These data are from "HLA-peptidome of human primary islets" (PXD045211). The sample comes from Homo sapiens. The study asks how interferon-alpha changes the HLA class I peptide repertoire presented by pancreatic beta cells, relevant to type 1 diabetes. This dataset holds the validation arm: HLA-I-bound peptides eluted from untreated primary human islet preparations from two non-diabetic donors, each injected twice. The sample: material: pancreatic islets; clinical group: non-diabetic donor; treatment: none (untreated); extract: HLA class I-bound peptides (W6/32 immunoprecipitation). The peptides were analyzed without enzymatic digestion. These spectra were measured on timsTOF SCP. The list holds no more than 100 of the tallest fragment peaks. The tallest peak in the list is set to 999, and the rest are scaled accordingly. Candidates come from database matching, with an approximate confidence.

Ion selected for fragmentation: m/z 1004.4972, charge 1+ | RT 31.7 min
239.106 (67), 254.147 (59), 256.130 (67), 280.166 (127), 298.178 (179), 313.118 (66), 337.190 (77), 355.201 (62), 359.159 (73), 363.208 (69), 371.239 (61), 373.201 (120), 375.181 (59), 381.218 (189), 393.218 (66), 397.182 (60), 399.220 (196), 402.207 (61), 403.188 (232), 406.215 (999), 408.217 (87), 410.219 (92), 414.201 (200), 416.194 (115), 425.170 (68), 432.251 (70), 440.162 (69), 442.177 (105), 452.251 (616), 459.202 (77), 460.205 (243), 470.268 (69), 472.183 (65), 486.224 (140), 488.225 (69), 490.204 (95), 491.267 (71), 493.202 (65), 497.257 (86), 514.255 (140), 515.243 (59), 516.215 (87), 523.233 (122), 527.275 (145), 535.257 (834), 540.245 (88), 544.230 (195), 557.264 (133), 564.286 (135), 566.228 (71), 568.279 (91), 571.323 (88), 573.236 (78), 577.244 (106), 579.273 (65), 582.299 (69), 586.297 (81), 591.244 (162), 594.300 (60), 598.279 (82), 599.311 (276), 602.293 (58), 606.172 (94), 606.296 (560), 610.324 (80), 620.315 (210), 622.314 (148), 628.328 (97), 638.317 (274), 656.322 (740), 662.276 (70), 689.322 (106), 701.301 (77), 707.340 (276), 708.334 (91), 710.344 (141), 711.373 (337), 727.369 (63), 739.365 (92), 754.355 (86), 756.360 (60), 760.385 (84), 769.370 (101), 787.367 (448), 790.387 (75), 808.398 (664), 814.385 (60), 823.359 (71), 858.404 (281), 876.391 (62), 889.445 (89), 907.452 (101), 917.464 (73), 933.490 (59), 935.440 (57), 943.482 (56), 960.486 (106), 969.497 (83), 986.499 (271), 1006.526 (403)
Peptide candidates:
- PVTTAEGMAK, probability 0.90
Mods: none; Formula: C42H73N11O15S; Calculated mass: 1003.5008 Da; Precursor error: -10.9 ppm; Intensity explained: 50%; Bonds covered: 9 of 9; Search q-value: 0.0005; Protein match: Histone H1.10 (H1-10, Q92522); Stretches of unproven order: none
Fragment ions: 406.215 (y4), 535.257 (y5), 606.296 (y6), 707.340 (y7), 808.398 (y8), 907.452 (y9), 298.178 (b3), 399.220 (b4), 470.268 (b5), 599.311 (b6), 656.322 (b7), 787.367 (b8), 858.404 (b9), 689.322 (y7-H2O), 790.387 (y8-H2O), 889.445 (y9-H2O), 452.251 (b5-H2O), 638.317 (b7-H2O), 769.370 (b8-H2O), 628.328 (a7), 986.499 (parent-H2O), 359.159 (internal TAEG), 403.188 (internal TTAE), 708.334 (y7 iso1)